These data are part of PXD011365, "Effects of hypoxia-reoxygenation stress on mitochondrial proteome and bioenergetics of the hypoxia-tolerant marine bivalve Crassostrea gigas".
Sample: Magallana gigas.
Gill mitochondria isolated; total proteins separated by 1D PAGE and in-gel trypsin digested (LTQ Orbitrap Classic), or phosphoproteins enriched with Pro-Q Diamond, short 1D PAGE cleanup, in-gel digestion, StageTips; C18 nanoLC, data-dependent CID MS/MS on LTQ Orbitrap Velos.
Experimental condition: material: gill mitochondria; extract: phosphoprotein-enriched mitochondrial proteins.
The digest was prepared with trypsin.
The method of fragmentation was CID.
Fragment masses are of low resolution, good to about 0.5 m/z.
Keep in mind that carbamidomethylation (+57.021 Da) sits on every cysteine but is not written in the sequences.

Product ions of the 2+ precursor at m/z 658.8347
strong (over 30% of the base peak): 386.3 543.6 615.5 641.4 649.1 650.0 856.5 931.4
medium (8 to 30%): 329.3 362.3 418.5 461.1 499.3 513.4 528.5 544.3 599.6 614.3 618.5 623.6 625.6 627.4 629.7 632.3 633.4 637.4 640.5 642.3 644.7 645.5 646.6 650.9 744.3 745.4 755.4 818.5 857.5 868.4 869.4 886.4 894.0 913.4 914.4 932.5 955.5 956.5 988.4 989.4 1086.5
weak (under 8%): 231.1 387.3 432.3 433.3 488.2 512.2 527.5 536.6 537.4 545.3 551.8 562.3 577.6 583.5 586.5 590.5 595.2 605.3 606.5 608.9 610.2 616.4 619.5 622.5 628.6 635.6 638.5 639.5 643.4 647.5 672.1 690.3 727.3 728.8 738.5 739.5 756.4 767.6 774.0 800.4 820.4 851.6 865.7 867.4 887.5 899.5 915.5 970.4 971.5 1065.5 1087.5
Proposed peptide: TEMVTQQLGPGR
Reliability: 99%
Mods: none | Theoretical neutral mass: 1315.6554 Da | Share of listed intensity explained: 47% | Bond coverage: 8 of 11
Explained peaks: 231.1 is b2; 329.3 is y3; 362.3 is b3; 386.3 is y4; 387.3 is y4 iso1; 433.3 is a4; 461.1 is b4; 499.3 is y5; 543.6 is y10++; 544.3 is b5-H2O; 545.3 is b5-H2O iso1; 562.3 is b5; 627.4 is y6; 628.6 is y6 iso1; 650.0 is parent-H2O++; 690.3 is b6; 755.4 is y7; 756.4 is y7 iso1; 800.4 is b7-H2O; 818.5 is b7; 856.5 is y8; 857.5 is y8 iso1; 913.4 is b8-H2O; 931.4 is b8; 932.5 is b8 iso1; 955.5 is y9; 970.4 is b9-H2O; 988.4 is b9; 989.4 is b9 iso1; 1086.5 is y10; 1087.5 is y10 iso1